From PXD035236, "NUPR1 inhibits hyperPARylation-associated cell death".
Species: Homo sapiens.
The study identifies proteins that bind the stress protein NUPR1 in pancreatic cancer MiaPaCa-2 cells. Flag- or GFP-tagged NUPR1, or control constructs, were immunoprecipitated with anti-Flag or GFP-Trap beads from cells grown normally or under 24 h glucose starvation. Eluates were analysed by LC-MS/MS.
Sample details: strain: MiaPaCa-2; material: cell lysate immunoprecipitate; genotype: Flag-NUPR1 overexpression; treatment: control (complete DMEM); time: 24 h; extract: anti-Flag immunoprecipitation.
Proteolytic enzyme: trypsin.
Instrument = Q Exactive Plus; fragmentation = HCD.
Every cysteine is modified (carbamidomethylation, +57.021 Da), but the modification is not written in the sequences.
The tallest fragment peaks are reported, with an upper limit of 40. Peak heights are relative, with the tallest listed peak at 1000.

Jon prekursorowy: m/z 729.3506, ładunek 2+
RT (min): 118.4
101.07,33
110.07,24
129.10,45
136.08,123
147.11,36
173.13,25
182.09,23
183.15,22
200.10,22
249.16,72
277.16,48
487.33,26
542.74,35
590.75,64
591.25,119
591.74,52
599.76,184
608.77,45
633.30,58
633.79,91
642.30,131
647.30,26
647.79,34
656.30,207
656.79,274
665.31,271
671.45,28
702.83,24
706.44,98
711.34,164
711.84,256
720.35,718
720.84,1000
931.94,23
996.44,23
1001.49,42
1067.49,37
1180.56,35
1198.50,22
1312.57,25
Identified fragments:
mz,ion
147.11,y1
487.33,y4
671.45,y6
1001.49,y8
200.10,b2
1198.50,b10
129.10,y1-H2O
182.09,b2-H2O
101.07,a1
720.35,parent-H2O²⁺
720.84,parent-NH3²⁺
136.08,imm(Y)
Potential peptides: {"QAQEYEALLNIK with a calcium ion in place of two protons (+37.947 Da); the site is not settled": "70%"}